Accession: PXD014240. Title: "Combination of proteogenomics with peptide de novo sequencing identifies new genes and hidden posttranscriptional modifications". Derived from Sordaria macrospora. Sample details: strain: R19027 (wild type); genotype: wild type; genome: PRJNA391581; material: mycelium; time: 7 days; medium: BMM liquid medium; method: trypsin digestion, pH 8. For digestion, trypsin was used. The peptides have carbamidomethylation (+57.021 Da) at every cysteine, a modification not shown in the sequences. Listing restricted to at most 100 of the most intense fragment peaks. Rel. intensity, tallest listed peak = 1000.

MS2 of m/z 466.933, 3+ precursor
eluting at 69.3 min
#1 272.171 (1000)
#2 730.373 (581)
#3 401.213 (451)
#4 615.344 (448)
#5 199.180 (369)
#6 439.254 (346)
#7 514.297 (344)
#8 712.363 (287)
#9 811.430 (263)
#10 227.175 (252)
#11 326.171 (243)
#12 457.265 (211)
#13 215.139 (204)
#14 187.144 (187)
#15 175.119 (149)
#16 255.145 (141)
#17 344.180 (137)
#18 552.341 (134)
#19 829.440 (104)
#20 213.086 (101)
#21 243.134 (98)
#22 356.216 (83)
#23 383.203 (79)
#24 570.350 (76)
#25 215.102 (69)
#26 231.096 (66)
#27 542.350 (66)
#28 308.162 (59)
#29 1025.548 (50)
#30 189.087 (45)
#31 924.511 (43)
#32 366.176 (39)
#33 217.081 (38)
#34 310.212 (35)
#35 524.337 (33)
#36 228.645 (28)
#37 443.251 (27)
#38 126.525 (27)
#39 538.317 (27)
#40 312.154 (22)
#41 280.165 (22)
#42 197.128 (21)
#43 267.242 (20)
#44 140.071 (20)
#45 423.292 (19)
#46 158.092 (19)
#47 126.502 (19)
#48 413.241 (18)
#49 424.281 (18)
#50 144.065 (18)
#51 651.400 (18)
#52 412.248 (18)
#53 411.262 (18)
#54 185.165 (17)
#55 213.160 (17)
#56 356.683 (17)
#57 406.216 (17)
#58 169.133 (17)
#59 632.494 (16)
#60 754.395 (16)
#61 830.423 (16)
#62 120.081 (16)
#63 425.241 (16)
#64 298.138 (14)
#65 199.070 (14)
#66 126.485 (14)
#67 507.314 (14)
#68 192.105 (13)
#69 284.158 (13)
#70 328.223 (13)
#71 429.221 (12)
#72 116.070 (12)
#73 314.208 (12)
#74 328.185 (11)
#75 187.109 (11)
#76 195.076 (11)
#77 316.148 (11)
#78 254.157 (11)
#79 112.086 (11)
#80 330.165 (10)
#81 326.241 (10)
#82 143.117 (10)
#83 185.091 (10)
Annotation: y1 +R (175.119); y2 +P (272.171); y3 +E (401.213); y4 +I (514.297); y5 +T (615.344); y6 +D (730.373); y7 +V (829.440); b2 +IL (227.175); b3 +E (356.216); b4 +T (457.265); b5 +I (570.350); y1-NH3 (158.092); y2-NH3 (255.145); y3-H2O (383.203); y3-H2O++ (192.105); y6-H2O (712.363); y6-H2O++ (356.683); y7-H2O (811.430); y7-H2O++ (406.216); y8-H2O (924.511); b4-H2O (439.254); b5-H2O (552.341); b6-H2O (651.400); a2 (199.180); a3 (328.223); a5 (542.350); internal-IV-CO (185.165); internal-VD-CO (187.109); internal-TI-CO (187.144); internal-DT-CO (189.087); internal-TI-H2O (197.128); internal-DT-H2O (199.070); internal-ET-H2O (213.086); internal-IV (213.160); internal-VD (215.102); internal-TI (215.139); internal-DT (217.081); internal-ET (231.096); internal-LE (243.134); internal-VDT-H2O (298.138); internal-DTI-H2O (312.154); internal-TIV (314.208); internal-VDT (316.148); internal-LET-H2O (326.171); internal-IVD (328.185); internal-DTI (330.165); internal-LET (344.180); internal-ETIV (443.251); immonium R-NH3 (112.086)
Proposed sequence: ILETIVDTIEPR
Probability: 0.99
PTMs: none; Calculated monoisotopic mass: 1397.7766 Da; Bond coverage: 10 of 11; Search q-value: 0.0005; From protein: TauD/TfdA-like domain-containing protein (SMACR_12729, A0A8S8ZL79); Stretches of unproven order: none